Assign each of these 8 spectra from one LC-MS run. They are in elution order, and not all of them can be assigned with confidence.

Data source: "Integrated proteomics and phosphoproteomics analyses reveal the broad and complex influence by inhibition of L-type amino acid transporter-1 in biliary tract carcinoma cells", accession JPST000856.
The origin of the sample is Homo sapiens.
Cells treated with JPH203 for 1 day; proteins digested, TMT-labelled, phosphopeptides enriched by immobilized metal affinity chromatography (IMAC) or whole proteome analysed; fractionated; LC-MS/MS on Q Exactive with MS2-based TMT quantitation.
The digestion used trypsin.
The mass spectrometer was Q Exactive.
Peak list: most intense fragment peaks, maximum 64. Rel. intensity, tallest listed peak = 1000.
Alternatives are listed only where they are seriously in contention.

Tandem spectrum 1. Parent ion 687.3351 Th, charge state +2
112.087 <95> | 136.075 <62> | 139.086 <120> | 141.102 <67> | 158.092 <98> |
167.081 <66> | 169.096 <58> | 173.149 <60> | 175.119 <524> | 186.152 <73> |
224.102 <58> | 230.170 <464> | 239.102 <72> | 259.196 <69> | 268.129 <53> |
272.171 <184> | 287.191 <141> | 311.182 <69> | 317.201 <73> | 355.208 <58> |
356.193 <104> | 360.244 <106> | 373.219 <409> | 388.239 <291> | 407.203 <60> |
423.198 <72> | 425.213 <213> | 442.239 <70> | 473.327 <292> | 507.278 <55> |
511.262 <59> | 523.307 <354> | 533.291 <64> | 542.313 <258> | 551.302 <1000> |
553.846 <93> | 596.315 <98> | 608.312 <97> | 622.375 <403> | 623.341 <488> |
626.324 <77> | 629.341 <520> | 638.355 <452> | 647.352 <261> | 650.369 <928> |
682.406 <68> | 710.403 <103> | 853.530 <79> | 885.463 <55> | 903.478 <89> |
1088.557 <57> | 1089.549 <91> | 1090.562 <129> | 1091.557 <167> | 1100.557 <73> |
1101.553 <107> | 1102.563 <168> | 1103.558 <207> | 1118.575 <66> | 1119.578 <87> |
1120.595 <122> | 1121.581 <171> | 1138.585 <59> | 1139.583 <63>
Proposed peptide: [+229.1629]-GTYVPSS[+79.9663]PTR
Probability correct: 95%
Elemental formula: C54[13C]4H94N14[15N]O21P
Monoisotopic mass: 1372.6591 Da
From protein: WD repeat domain phosphoinositide-interacting protein 2 (WIPI2, Q9Y4P8)
Stretches of unproven order: P5-S7, P8-T9
Labelled peaks: imm R-NH3 at 112.087, imm Y at 136.075, y1-NH3 at 158.092, y1 at 175.119, intact tag at 230.170, a1 at 259.196, b1 at 287.191, y3-H2O at 355.208, y3-NH3 at 356.193, a2 at 360.244, y3 at 373.219, b2 at 388.239, y4-H3PO4 at 442.239, a3 at 523.307, b3-H2O at 533.291, b3 at 551.302, a4 at 622.375, y6-H3PO4 at 626.324, b4 at 650.369, b7-H3PO4 at 903.478

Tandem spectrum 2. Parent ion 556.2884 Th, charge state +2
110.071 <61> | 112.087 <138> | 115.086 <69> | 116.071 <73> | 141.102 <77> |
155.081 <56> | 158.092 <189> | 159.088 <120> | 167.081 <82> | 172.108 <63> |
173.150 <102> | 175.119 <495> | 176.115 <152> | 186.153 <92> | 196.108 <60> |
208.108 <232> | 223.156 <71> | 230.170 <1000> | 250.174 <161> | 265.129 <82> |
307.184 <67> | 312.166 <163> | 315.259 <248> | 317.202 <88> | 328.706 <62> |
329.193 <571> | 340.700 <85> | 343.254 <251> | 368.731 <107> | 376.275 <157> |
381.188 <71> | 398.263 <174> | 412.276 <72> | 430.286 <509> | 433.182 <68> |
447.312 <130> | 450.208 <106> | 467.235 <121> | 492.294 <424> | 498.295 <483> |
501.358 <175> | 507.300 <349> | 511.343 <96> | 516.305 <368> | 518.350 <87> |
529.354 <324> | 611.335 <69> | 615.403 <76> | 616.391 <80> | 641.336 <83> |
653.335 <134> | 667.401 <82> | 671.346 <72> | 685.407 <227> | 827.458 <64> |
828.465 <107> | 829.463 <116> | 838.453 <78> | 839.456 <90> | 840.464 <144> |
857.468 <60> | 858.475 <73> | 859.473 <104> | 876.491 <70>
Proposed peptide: [+229.1629]-ISVSS[+79.9663]PGR
Probability correct: 98%
Elemental formula: C41[13C]4H80N12[15N]O17P
Monoisotopic mass: 1110.5637 Da
From protein: Protein phosphatase 1 regulatory subunit 37 (PPP1R37, O75864)
Stretches of unproven order: P6-G7
Labelled peaks: imm R-NH3 at 112.087, y1-NH3 at 158.092, y1 at 175.119, intact tag at 230.170, y3-NH3 at 312.166, a1 at 315.259, y3 at 329.193, b1 at 343.254, b2-H2O at 412.276, b2 at 430.286, a3 at 501.358, prec-H3PO4++ at 507.300, b3-H2O at 511.343, b3 at 529.354, b4 at 616.391, y7-H3PO4 at 671.346, b5-H3PO4 at 685.407

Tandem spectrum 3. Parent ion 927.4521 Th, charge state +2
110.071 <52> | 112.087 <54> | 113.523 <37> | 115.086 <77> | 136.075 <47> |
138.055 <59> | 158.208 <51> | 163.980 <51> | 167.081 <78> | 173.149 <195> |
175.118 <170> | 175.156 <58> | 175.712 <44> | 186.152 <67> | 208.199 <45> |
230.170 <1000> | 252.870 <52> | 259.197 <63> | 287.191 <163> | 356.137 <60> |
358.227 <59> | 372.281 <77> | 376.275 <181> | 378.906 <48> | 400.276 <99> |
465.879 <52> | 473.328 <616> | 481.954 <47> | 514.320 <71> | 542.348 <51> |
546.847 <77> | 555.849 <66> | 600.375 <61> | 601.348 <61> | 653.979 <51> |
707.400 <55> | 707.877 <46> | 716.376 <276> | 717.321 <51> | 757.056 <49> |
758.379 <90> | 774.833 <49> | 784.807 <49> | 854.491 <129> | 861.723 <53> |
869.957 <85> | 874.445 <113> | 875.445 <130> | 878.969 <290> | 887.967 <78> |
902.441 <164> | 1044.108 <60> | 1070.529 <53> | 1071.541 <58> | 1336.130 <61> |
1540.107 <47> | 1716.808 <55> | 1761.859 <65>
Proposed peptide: [+229.1629]-GLGGSDGEPASGS[+79.9663]PK[+229.1629]
Probability correct: 95%
Elemental formula: C69[13C]8H127N18[15N]2O30P
Monoisotopic mass: 1852.8974 Da
From protein: Pecanex-like protein 3 (PCNX3, Q9H6A9)
Stretches of unproven order: G7-E8, P9-A10, S11-S13
Labelled peaks: intact tag at 230.170, a1 at 259.197, b1 at 287.191, a2 at 372.281, y1 at 376.275, b2 at 400.276, y2 at 473.328, b4 at 514.320, y3-H3PO4 at 542.348, b5 at 601.348, b6 at 716.376, y7-H3PO4 at 854.491, a8 at 874.445, b8 at 902.441, b10 at 1070.529, b10 isotope at 1071.541

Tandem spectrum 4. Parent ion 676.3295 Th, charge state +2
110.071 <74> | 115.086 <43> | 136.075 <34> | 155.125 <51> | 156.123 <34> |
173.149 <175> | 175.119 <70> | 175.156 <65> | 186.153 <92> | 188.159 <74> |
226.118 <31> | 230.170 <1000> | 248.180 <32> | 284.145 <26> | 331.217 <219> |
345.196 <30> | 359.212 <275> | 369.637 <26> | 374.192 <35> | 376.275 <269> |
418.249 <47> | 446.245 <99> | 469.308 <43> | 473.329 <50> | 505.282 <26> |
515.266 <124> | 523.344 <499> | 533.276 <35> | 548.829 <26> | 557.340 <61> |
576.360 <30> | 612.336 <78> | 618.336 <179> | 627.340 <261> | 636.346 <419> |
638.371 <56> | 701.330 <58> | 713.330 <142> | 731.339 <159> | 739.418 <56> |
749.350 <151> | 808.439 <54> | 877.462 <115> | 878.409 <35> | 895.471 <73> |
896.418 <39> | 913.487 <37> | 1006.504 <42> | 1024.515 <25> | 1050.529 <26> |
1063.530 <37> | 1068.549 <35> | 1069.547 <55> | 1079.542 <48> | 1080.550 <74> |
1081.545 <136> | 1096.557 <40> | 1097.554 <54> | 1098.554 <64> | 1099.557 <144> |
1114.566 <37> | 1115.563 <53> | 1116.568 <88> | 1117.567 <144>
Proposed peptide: [+229.1629]-ESS[+79.9663]TDFK[+229.1629]
Probability correct: 70%
Other candidates: [+229.1629]-ESST[+79.9663]DFK[+229.1629] (prob. 25%)
Positional isomers that this scan does not fully resolve.
From protein: Sulfate transporter (SLC26A2, P50443)
Labelled peaks, taking the likeliest candidate: intact tag at 230.170, a1 at 331.217, b1 at 359.212, y1 at 376.275, a2 at 418.249, b2 at 446.245, b3-H3PO4 at 515.266, y2 at 523.344, prec-H3PO4++ at 627.340, y3 at 638.371, b5-H3PO4 at 731.339, y4 at 739.418, y5-H3PO4 at 808.439, b6-H3PO4 at 878.409, y6-H3PO4 at 895.471

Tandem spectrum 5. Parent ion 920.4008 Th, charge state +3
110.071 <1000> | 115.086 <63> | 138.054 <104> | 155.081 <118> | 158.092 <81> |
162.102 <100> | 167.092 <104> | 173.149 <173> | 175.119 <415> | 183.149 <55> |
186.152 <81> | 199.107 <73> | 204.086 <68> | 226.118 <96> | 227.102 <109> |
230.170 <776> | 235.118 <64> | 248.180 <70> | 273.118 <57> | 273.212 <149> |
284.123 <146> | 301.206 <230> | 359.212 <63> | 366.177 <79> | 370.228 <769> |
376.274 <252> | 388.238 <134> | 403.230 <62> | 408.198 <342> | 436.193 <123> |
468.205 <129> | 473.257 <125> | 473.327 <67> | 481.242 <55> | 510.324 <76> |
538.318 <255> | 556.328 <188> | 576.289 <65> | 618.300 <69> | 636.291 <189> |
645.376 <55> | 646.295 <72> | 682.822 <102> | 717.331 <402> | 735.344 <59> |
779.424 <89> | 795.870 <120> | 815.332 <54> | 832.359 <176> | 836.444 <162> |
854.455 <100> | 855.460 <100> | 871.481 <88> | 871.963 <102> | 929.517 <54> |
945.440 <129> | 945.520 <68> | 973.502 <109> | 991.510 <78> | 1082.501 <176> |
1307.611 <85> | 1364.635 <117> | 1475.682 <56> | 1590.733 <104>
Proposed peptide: [+229.1629]-AS[+79.9663]PAPGSGHPEGPGAHLDMNS[+79.9663]LDR
Probability correct: 98%
Elemental formula: C106[13C]4H174N33[15N]O43P2S
Monoisotopic mass: 2758.1774 Da
From protein: Mitochondrial import receptor subunit TOM70 (TOMM70, O94826)
Stretches of unproven order: P3-A4, P5-S21, L22-D23
Labelled peaks: imm H at 110.071, int PG at 155.081, y1-NH3 at 158.092, y1 at 175.119, int PE-CO at 199.107, int APG at 226.118, int PE at 227.102, intact tag at 230.170, int HP at 235.118, y2-NH3 at 273.118, a1 at 273.212, int PEG at 284.123, b1 at 301.206, int HLD at 366.177, b2-H3PO4 at 370.228, y3 at 403.230, int PGSGH at 436.193, b2 at 468.205, b4-H3PO4 at 538.318, b4 at 636.291, y13-H3PO4++ at 682.822, y6-H3PO4 at 717.331, b7-H3PO4 at 779.424, y15-H3PO4++ at 795.870, y7-H3PO4 at 832.359, b8-H3PO4 at 836.444, y8-H3PO4 at 945.440, b9-H3PO4 at 973.502, y9-H3PO4 at 1082.501, y12-H3PO4 at 1307.611, y13-H3PO4 at 1364.635, y15-H3PO4 at 1590.733

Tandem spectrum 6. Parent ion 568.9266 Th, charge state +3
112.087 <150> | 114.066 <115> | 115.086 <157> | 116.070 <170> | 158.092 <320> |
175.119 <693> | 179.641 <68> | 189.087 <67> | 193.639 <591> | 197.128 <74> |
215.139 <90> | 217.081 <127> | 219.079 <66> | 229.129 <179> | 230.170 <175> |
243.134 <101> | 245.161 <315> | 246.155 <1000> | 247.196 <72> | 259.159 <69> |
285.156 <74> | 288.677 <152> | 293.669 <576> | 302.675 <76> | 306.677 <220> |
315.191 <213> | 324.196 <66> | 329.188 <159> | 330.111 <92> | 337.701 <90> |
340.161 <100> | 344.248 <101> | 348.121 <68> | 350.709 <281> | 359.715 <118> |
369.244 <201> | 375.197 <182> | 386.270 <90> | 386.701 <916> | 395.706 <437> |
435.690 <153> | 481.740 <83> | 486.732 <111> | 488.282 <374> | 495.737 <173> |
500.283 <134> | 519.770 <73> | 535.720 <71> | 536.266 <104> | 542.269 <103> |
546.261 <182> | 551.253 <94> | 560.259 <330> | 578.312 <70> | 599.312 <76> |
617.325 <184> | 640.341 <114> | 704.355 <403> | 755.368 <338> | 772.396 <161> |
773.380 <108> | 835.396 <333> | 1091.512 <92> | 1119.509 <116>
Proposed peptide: [+229.1629]-RMS[+79.9663]ADMSEIEAR
Probability correct: 99%
Elemental formula: C62[13C]4H115N19[15N]O26PS2
Monoisotopic mass: 1703.7575 Da
From protein: Mitogen-activated protein kinase kinase kinase 7 (MAP3K7, O43318)
Stretches of unproven order: S3-D5
Labelled peaks: imm R-NH3 at 112.087, y1-NH3 at 158.092, y1 at 175.119, int SE-CO at 189.087, b1++ at 193.639, int EI-CO at 215.139, int SE at 217.081, int MS at 219.079, y2-NH3 at 229.129, intact tag at 230.170, int EI at 243.134, y2 at 246.155, b2++ at 259.159, b3-H3PO4++ at 293.669, b4-H3PO4++ at 329.188, int MSE-H2O at 330.111, int MSE at 348.121, y3 at 375.197, b1 at 386.270, b5-H3PO4++ at 386.701, b5++ at 435.690, y4 at 488.282, b7-H3PO4++ at 495.737, b2-NH3 at 500.283, b7-H2O++ at 535.720, prec-H3PO4+++ at 536.266, b8-H3PO4++ at 560.259, y5-H2O at 599.312, y5 at 617.325, y6 at 704.355, b5-H3PO4 at 772.396, y7 at 835.396, b8-H3PO4 at 1119.509

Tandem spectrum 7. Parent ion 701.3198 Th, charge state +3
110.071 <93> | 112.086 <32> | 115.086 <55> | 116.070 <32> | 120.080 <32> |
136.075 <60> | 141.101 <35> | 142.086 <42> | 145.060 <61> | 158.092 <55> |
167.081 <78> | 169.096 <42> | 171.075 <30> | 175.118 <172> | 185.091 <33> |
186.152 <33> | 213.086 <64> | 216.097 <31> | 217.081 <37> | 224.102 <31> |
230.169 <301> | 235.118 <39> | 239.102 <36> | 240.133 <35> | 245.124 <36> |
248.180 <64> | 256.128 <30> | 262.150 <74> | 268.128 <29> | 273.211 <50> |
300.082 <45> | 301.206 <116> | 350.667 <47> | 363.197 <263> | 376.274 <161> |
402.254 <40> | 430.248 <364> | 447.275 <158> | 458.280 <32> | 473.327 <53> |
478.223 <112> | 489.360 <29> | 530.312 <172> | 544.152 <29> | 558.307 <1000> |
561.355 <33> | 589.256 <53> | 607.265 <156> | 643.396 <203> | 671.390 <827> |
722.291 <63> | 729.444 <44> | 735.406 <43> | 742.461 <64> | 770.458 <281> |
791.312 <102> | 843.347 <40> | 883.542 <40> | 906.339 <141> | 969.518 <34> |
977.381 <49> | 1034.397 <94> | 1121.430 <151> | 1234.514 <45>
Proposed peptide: [+229.1629]-AEQLVLSGADS[+79.9663]DEDTSR
Probability correct: 99%
Elemental formula: C79[13C]4H138N22[15N]O38P
Monoisotopic mass: 2100.9415 Da
From protein: Isoform 2 of Protein cordon-bleu (COBL, O75128-2)
Stretches of unproven order: S7-S11
Labelled peaks: imm R-NH3 at 112.086, int SG at 145.060, y1-NH3 at 158.092, y1 at 175.118, int SGA at 216.097, int DT at 217.081, intact tag at 230.169, y2-NH3 at 245.124, y2 at 262.150, a1 at 273.211, b1 at 301.206, y3 at 363.197, a2 at 402.254, b2 at 430.248, y4 at 478.223, a3 at 530.312, b3 at 558.307, y5-H2O at 589.256, y5 at 607.265, a4 at 643.396, b4 at 671.390, y6 at 722.291, a5 at 742.461, b5 at 770.458, y7-H3PO4 at 791.312, b6 at 883.542, y8-H3PO4 at 906.339, y9-H3PO4 at 977.381, y10-H3PO4 at 1034.397, y11-H3PO4 at 1121.430, y12-H3PO4 at 1234.514

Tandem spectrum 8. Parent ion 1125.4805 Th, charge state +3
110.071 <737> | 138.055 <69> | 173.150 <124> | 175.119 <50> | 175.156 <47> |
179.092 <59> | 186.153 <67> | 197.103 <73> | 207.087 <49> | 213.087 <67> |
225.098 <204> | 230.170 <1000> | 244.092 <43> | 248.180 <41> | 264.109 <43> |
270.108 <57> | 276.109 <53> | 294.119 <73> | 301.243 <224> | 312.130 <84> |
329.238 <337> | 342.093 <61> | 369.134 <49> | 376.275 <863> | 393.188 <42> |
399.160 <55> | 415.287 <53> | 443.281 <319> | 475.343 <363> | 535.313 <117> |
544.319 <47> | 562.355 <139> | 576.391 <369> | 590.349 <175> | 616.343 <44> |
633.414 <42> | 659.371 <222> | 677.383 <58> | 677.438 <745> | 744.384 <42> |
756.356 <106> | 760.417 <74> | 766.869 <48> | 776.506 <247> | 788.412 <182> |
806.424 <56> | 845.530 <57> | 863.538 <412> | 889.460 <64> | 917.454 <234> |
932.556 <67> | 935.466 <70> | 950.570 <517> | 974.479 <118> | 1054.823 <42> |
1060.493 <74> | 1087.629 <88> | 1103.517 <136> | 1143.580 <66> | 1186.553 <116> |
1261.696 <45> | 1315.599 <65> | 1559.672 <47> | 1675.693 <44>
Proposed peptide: [+229.1629]-VNFS[+79.9663]EEGET[+79.9663]EEDDQDSSHSSVTTVK[+229.1629]
Probability correct: 85%
Other candidates: [+229.1629]-VNFS[+79.9663]EEGETEEDDQDS[+79.9663]SHSSVTTVK[+229.1629] (prob. 5%)
Positional isomers that this scan does not fully resolve.
Elemental formula: C127[13C]8H212N32[15N]2O62P2
Monoisotopic mass: 3373.4166 Da
From protein: Torsin-1A-interacting protein 1 (TOR1AIP1, Q5JTV8)
Stretches of unproven order: S4-D15
Labelled peaks, taking the likeliest candidate: imm H at 110.071, int SH-CO at 197.103, int SH-H2O at 207.087, int SH at 225.098, intact tag at 230.170, int DQ at 244.092, int SSH-H2O at 294.119, a1 at 301.243, int SSH at 312.130, b1 at 329.238, y1 at 376.275, int SSHS at 399.160, a2 at 415.287, b2 at 443.281, y2 at 475.343, y8-H2O++ at 535.313, y8++ at 544.319, a3 at 562.355, y3 at 576.391, b3 at 590.349, b4-H3PO4 at 659.371, y4 at 677.438, y12-NH3++ at 744.384, y5 at 776.506, b5-H3PO4 at 788.412, y6-H2O at 845.530, y6 at 863.538, b6-H3PO4 at 917.454, y7-H2O at 932.556, y7 at 950.570, b7-H3PO4 at 974.479, y8 at 1087.629, b8-H3PO4 at 1103.517, y10 at 1261.696